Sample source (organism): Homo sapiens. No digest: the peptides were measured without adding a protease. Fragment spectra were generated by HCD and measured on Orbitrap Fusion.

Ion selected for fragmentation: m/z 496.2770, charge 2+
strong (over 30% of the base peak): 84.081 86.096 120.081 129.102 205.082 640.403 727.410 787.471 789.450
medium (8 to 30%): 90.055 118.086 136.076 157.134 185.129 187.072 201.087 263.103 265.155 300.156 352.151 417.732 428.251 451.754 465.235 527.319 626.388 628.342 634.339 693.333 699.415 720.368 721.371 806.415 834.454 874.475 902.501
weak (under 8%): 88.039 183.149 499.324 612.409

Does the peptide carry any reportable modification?
No, none to report.

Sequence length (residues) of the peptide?
9 amino acid residues.

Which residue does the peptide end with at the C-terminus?
The residue is alanine (A).

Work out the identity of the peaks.
84.081 is imm. K-NH3 | 86.096 is imm. L/I | 88.039 is imm. D | 90.055 is y1 | 120.081 is imm. F | 187.072 is y2-H2O | 201.087 is int(AE) | 205.082 is y2 | 263.103 is int(FD) | 300.156 is int(VAE) | 352.151 is y3 | 428.251 is b4 | 451.754 is b8 2+ | 465.235 is y4 | 499.324 is a5 | 527.319 is b5 | 612.409 is a6 | 640.403 is b6 | 787.471 is b7 | 902.501 is b8

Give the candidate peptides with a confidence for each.
KVAEVLFDA, firm

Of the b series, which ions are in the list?
b4, b5, b6, b7 and b8.